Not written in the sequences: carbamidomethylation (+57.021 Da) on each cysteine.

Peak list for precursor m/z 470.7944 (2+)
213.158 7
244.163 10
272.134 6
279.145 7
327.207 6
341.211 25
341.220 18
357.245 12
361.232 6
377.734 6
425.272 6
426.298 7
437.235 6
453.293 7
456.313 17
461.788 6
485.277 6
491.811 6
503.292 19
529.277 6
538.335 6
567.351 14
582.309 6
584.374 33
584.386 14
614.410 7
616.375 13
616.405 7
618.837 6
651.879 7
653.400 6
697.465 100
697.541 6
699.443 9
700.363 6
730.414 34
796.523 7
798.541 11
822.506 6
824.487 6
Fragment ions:
mz,ion
244.163,y2 +PK
357.245,y3 +L
456.313,y4 +V
584.374,y5 +Q
697.465,y6 +L
796.523,y7 +V
485.277,b5
567.351,y5-NH3
461.788,p-H2O(2+)
213.158,internal VL
Rank 1: GSVLQVLPK, 99%
PTMs: none; Bonds covered: 6 of 8; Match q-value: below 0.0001; From protein: Large ribosomal subunit protein uL24 (rplX, B8H4E5); Residues: 23-31; Species: Caulobacter vibrioides; Precursor neutral mass: 939.574 Da; Stretches of unproven order: G1-S2, P8-K9

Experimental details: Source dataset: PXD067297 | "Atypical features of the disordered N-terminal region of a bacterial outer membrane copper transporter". The sample material stems from Caulobacter vibrioides NA1000. Conditions of this sample: strain: NA1000; medium: PYE. Enzyme: trypsin. Tandem mass spectra were obtained on timsTOF Pro.